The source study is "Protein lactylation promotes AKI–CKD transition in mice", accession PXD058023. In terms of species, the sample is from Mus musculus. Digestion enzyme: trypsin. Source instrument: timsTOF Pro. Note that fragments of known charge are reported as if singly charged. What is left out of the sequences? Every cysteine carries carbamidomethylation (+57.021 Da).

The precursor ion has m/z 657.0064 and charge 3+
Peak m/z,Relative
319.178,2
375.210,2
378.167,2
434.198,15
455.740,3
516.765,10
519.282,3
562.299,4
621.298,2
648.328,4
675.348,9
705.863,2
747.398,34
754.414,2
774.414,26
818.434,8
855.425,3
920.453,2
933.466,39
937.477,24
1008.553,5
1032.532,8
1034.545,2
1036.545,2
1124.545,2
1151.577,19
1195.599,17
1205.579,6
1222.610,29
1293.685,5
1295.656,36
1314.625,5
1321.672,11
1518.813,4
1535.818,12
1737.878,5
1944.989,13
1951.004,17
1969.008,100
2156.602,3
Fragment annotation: 319.18 (y3), 434.20 (y4), 648.33 (y5), 747.40 (y6), 818.43 (y7), 933.47 (y8), 1032.53 (y9), 516.77 (y9++), 1195.60 (y10), 675.35 (b6), 774.41 (b7), 937.48 (b8), 1036.55 (b9), 1151.58 (b10), 1222.61 (b11), 1321.67 (b12), 1535.82 (b13), 1737.88 (b15), 920.45 (b8-NH3), 1205.58 (b11-NH3), 1518.81 (b13-NH3), 1008.55 (a9), 1293.69 (a12), 1969.01 (precursor), 378.17 (YVD internal)
Peptide: VKDFANVYVDAVK(hib)DSGR
Match probability: 90%
Modified residues: hydroxyisobutyrylation on K13; Molecular formula: C87H137N23O29; Precursor mass error: +1.1 ppm; Intensity explained: 80%; Cleavages seen: 10 of 16; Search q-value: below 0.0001; Species: Mus musculus; Residues the ladder does not order: V1-N6, G16-R17